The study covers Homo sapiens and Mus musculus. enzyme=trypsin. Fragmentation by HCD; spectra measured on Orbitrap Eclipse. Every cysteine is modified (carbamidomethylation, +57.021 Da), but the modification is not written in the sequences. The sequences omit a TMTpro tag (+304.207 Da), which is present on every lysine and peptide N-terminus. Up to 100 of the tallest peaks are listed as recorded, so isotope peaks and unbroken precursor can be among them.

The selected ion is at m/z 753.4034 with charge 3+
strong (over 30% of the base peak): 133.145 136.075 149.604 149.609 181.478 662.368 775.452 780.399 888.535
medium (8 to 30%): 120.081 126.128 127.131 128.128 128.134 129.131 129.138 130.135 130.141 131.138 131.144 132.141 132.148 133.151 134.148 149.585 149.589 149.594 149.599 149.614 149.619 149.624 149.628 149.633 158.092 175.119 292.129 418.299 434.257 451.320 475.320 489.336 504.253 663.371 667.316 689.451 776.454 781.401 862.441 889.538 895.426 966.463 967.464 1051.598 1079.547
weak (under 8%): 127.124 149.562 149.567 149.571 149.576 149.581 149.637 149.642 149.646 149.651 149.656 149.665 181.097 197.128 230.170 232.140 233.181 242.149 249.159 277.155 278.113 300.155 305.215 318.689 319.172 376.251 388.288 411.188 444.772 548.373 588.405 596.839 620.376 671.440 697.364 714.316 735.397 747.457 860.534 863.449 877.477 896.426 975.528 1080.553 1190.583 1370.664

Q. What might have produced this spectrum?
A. EIDILYQLADLYNASGR
How sure: 99%
Other possibilities: none

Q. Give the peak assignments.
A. 126.128 tag reporter, 127.124 tag reporter, 127.131 tag reporter, 128.128 tag reporter, 128.134 tag reporter, 129.131 tag reporter, 129.138 tag reporter, 130.135 tag reporter, 130.141 tag reporter, 131.138 tag reporter, 131.144 tag reporter, 132.141 tag reporter, 132.148 tag reporter, 133.145 tag reporter, 133.151 tag reporter, 134.148 tag reporter, 136.075 immonium Y, 158.092 y_1-NH3, 175.119 y_1, 232.140 y_2, 242.149 QL internal, 249.159 LY-CO internal, 277.155 LY internal, 278.113 YN internal, 292.129 YQ internal, 300.155 LAD internal, 305.215 whole tag, 319.172 y_3, 434.257 b_1, 504.253 y_5, 662.368 b_3, 663.371 b_3 M+1, 667.316 y_6, 747.457 a_4, 775.452 b_4, 776.454 b_4 M+1, 780.399 y_7, 781.401 y_7 M+1, 888.535 b_5, 889.538 b_5 M+1, 895.426 y_8, 896.426 y_8 M+1, 966.463 y_9, 967.464 y_9 M+1, 1051.598 b_6, 1079.547 y_10, 1080.553 y_10 M+1, 1190.583 y_11-NH3, 1370.664 y_12

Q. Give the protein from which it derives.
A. Electrogenic aspartate/glutamate antiporter SLC25A12, mitochondrial (SLC25A12, O75746, Homo sapiens), residues 267 to 283 (shared; other genes: 1).

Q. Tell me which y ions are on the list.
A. y1, y2, y3, y5, y6, y7, y8, y9, y10 and y12.

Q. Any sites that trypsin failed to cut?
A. It has none.